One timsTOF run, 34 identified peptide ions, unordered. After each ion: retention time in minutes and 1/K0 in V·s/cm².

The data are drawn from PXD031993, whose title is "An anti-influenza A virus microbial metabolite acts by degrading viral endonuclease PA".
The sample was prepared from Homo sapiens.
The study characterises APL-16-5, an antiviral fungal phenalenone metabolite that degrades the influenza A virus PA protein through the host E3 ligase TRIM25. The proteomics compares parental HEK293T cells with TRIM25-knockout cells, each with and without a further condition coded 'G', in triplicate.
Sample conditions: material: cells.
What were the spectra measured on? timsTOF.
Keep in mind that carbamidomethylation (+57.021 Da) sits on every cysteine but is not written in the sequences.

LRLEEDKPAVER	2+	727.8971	17.0	1.005
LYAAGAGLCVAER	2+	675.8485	39.1	0.993
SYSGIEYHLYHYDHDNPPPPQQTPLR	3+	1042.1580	41.3	1.144
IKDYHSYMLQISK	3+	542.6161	36.8	0.802
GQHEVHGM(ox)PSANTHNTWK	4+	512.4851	9.3	0.840
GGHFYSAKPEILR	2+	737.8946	25.9	1.032
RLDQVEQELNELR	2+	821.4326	51.6	1.077
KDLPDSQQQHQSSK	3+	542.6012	6.7	0.818
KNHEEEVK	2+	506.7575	2.0	0.856
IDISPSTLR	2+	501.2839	38.7	0.845
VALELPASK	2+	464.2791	37.9	0.807
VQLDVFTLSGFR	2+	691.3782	80.1	1.007
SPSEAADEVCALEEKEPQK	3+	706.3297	36.2	0.936
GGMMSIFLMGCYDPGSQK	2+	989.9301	81.6	1.164
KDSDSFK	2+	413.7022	6.8	0.777
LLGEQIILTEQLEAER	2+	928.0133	72.6	1.140
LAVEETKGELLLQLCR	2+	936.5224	59.1	1.196
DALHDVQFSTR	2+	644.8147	32.4	0.957
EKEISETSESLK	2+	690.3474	11.8	1.010
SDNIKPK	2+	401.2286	6.3	0.772
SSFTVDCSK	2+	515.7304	16.0	0.840
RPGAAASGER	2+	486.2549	5.1	0.819
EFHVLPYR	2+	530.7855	38.0	0.881
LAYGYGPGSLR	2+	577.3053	37.7	0.911
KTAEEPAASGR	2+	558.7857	6.6	0.895
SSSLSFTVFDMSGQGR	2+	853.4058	69.4	1.080
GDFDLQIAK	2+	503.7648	44.4	0.845
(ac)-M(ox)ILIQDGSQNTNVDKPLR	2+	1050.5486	24.7	1.191
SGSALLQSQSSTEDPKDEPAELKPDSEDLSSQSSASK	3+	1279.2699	36.3	1.278
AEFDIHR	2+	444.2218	17.7	0.788
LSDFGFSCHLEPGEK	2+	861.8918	46.2	1.129
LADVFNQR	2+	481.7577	31.0	0.832
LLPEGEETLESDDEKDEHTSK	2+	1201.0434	24.8	1.263
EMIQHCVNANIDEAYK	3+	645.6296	32.4	0.853